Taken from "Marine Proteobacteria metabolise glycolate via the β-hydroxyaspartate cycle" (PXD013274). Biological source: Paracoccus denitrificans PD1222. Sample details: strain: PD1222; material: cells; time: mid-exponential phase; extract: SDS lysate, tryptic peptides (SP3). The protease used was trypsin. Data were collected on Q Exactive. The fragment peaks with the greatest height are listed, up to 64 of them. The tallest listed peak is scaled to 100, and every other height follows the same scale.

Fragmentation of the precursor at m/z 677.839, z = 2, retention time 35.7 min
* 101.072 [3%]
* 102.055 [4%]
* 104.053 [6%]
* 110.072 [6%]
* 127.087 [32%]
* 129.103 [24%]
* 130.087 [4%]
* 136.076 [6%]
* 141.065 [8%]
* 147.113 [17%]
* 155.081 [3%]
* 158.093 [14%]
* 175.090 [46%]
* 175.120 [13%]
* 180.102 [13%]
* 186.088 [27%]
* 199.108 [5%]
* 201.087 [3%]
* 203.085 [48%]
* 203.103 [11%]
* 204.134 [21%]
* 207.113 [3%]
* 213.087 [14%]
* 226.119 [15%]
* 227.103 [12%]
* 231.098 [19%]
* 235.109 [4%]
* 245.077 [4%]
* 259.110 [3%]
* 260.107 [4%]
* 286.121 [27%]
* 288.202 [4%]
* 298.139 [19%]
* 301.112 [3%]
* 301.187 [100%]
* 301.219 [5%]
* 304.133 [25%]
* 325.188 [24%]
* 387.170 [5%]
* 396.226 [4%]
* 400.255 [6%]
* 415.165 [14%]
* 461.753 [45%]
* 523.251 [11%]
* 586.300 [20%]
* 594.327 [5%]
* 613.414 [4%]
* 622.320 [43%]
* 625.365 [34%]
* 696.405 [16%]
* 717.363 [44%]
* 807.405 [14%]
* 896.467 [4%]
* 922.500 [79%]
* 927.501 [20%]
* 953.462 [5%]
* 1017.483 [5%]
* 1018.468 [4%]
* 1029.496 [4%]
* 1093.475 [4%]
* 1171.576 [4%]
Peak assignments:
immonium Q	101.072
immonium E	102.055
immonium M	104.053
int PG-CO	127.087
y1-H2O	129.103
y1-NH3	130.087
y1	147.113
int PG	155.081
a2	175.090
int EP-CO	199.108
int EA	201.087
b2	203.085
int TE-CO	203.103
y2	204.134
int TE-H2O	213.087
int PQ	226.119
int EP	227.103
int TE	231.098
b3-H2O	286.121
int PEA	298.139
y3	301.187
b3	304.133
int PQV	325.188
int APQV	396.226
y4	400.255
b4-H2O	415.165
y9^2	461.753
int PEAPQ	523.251
int PEAPQV	622.320
y6	625.365
y7	696.405
y9	922.500
Candidate: AMTEPEAPQVPGK - 0.99
Molecular formula: C58H95N15O20S; Monoisotopic mass: 1353.6599 Da; Bonds covered: 9 of 12; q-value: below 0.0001; Neutral mass: 1353.663 Da